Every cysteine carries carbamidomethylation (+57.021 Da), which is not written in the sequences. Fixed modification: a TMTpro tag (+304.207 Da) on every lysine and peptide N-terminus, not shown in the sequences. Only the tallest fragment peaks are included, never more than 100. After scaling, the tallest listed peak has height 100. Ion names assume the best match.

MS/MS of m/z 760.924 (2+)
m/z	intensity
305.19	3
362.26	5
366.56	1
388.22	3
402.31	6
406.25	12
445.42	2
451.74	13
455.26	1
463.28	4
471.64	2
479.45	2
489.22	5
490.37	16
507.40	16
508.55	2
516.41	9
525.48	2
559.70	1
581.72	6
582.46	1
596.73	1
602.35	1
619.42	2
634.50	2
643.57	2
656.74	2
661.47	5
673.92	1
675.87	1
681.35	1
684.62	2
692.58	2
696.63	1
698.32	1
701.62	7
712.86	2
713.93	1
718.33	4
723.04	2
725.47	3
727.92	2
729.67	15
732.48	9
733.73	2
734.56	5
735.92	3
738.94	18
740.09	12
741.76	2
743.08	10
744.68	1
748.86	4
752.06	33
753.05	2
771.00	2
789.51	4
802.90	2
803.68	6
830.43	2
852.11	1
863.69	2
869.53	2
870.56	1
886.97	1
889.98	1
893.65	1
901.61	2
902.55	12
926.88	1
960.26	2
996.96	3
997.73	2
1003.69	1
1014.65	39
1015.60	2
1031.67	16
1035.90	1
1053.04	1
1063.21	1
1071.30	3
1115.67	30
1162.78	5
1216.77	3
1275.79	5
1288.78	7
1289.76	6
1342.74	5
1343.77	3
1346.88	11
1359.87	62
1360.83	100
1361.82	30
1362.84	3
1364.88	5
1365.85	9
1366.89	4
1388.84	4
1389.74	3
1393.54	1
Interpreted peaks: 1014.65 is y_9, 752.06 is parent-H2O++, 1115.67 is y_10, 507.40 is b_2, 1031.67 is b_7, 490.37 is y_4, 406.25 is b_1, 902.55 is b_6, 1346.88 is b_10, 732.48 is b_4, 803.68 is b_5, 1275.79 is b_9, 1162.78 is b_8, 789.51 is y_7, 619.42 is y_5, 479.45 is a_2, 1015.60 is y_9 isotope, 508.55 is b_2 isotope
Peptide: TTPQAVEMLAR
Assignment confidence: near certain
Mods: only the fixed ones
Formula: C59[13C]7H114N16[15N]2O20S
Monoisotopic mass: 1519.8353 Da
Matched intensity: 33%
Source protein: Arginine deiminase (arcA, A0A5P2AN56)
Taxon: Streptomyces venezuelae
Precursor neutral mass: 1519.833 Da
Order taken from the database: P3-Q4

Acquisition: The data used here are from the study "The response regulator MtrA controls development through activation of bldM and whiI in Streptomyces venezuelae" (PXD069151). The biological material was derived from Streptomyces venezuelae. Proteolytic enzyme: trypsin. Run on Orbitrap Eclipse, fragmented with CID. The fragment scans are low resolution (about ±0.5 m/z).